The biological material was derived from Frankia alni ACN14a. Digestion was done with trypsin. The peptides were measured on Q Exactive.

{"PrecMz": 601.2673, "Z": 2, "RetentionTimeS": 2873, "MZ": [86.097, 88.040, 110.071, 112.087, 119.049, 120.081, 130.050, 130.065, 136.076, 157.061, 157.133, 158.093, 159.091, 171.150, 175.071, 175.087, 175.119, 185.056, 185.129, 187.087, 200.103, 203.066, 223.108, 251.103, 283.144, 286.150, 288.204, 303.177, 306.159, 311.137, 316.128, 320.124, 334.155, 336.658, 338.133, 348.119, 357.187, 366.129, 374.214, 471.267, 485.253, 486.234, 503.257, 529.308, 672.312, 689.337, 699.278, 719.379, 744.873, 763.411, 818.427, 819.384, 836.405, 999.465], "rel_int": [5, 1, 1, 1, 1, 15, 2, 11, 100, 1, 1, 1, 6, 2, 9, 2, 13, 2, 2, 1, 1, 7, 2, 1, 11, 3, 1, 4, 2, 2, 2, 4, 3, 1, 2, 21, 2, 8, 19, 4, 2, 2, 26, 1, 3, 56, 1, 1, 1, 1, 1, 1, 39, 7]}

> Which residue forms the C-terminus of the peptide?
R (arginine).

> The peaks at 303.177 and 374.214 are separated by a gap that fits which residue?
The peaks are 71.037 apart, matching alanine (A) with residue mass 71.037.

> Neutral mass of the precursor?
Neutral mass = 2 × (m/z − 1.00728) = 1200.520 Da.

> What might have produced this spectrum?
DSYFWEAQR
Assignment confidence: 99%

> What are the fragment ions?
88.04 -> a1 | 112.09 -> immonium R-NH3 | 120.08 -> immonium F | 136.08 -> immonium Y | 158.09 -> y1-NH3 | 159.09 -> immonium W | 175.07 -> a2 | 175.12 -> y1 | 185.06 -> b2-H2O | 200.10 -> int. AQ | 203.07 -> b2 | 223.11 -> int. SY-CO | 251.10 -> int. SY | 283.14 -> int. YF-CO | 286.15 -> y2-NH3 | 303.18 -> y2 | 306.16 -> int. FW-CO | 311.14 -> int. YF | 316.13 -> int. WE | 334.16 -> int. FW | 336.66 -> y5-NH3(2+) | 338.13 -> a3 | 348.12 -> b3-H2O | 357.19 -> y3-NH3 | 366.13 -> b3 | 374.21 -> y3 | 486.23 -> y4-NH3 | 503.26 -> y4 | 672.31 -> y5-NH3 | 689.34 -> y5 | 699.28 -> b5 | 819.38 -> y6-NH3 | 836.41 -> y6 | 999.47 -> y7